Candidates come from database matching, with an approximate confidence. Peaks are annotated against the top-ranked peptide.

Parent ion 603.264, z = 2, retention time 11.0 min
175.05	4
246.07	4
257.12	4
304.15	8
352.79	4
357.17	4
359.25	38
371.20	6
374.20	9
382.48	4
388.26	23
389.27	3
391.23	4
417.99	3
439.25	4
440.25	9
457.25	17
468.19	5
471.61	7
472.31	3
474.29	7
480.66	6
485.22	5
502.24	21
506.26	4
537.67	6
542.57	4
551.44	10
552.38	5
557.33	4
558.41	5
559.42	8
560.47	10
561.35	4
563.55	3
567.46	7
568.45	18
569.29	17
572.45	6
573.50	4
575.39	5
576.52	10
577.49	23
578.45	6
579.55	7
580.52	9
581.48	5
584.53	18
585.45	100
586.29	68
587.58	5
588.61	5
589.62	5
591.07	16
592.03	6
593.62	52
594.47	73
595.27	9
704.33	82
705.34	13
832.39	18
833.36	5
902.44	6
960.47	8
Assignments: 175.05: y1; 304.15: y2; 506.26: y4; 704.33: y6; 352.79: y6^2+; 832.39: y7; 960.47: y8; 246.07: b2; 374.20: b3; 502.24: b4; 902.44: b8; 357.17: b3-NH3; 485.22: b4-NH3; 474.29: a4; 594.47: p-H2O^2+; 705.34: y6 isotope; 833.36: y7 isotope
Plausible peptides: {"MNQQPTSDER": "99%"}
Molecular formula: C46H76N16O20S; Calculated mass: 1204.5142 Da; Backbone bonds with an ion: 6 of 9; From protein: Major facilitator superfamily transport protein (HVO_A0565, D4GRM6); Location: 1-10; Observed mass: 1204.513 Da

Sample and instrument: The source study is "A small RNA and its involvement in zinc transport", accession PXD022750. Organism: Haloferax volcanii. Sample details: strain: H66; genotype: wild type; material: cells; extract: cytosolic fraction; medium: Hv-Ca medium with uracil; time: exponential phase (OD650 0.6-0.74). Peptides were produced with trypsin as the protease. Run on LTQ Orbitrap Velos, fragmented with CID. MS2 resolution: low (0.5 m/z tolerance).